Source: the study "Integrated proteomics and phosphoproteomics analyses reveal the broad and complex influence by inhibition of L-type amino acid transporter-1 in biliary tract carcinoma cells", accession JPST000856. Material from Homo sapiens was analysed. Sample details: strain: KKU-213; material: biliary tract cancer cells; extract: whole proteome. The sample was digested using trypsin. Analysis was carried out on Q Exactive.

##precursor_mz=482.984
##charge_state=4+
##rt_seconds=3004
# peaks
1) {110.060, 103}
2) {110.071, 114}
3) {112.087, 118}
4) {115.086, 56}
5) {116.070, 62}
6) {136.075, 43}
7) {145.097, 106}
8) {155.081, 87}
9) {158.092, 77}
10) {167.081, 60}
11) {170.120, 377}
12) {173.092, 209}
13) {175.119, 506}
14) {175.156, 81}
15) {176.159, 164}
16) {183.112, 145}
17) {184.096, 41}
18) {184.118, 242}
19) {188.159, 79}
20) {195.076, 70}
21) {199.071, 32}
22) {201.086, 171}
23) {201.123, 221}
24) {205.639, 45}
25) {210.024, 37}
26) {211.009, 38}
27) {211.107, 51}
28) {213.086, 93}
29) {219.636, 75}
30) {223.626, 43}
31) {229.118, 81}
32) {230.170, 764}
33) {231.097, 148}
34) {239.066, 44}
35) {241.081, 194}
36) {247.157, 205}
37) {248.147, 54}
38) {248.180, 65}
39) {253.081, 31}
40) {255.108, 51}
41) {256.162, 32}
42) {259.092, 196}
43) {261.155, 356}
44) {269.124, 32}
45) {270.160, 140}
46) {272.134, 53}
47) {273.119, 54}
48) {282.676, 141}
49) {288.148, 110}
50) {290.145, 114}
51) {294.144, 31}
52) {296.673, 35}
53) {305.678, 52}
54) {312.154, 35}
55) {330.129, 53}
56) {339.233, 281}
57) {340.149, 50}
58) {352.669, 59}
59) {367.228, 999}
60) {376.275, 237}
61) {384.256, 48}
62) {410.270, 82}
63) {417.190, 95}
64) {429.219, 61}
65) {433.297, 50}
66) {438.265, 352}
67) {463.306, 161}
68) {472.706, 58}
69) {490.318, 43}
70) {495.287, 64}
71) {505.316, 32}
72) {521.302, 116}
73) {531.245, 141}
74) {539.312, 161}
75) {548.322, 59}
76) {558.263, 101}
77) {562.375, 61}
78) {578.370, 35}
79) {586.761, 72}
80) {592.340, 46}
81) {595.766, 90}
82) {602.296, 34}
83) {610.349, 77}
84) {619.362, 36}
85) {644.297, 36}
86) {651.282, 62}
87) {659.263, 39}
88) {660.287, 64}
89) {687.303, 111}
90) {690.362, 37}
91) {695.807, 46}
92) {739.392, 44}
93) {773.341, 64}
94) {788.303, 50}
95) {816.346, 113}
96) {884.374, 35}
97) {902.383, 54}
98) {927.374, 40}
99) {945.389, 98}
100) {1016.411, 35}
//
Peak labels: {"y1 +R": 175.119, "y2 +D": 290.145, "y3++ +R": 223.626, "y4++ +E": 288.148, "y5++ +E": 352.669, "y6++ +E": 417.190, "y8++ +VE": 531.245, "y9++ +E": 595.766, "y10++ +E": 660.287, "y11++ +A": 695.807, "b1 +[+229.1629]-H": 367.228, "b1++": 184.118, "b2 +A": 438.265, "b2++": 219.636, "b3 +T": 539.312, "b3++": 270.160, "b4 +A": 610.349, "b4++": 305.678, "b5 +E": 739.392, "y1-NH3": 158.092, "y2-H2O": 272.134, "y2-NH3": 273.119, "y3-NH3": 429.219, "y4-NH3": 558.263, "y5-NH3": 687.303, "y6-NH3": 816.346, "y7-NH3": 945.389, "y7-H2O++": 472.706, "y9-H2O++": 586.761, "y10-H2O++": 651.282, "y13-NH3++": 773.341, "b3-H2O": 521.302, "b3-H2O++": 261.155, "b4-H2O": 592.340, "b4-H2O++": 296.673, "a1": 339.233, "a2": 410.270, "int(AT-CO)": 145.097, "int(AT-H2O)": 155.081, "int(AT)": 173.092, "int(AE)": 201.086, "int(EV-CO)": 201.123, "int(EV-H2O)": 211.107, "int(EV)": 229.118, "int(EE-CO)": 231.097, "int(EE-H2O)": 241.081, "int(EE)": 259.092, "int(AEE)": 330.129, "immonium H": 110.071, "immonium R-NH3": 112.087, "tag ion": 230.170}
Interpretation: [+229.1629]-HATAEEVEEEERDR
Conf.: 99%
Share of listed intensity explained: 69% | Bonds covered: 12 of 13 | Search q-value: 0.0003 | Taxon: Homo sapiens | Observed mass: 1927.907 Da | Residues the ladder does not order: V7-E8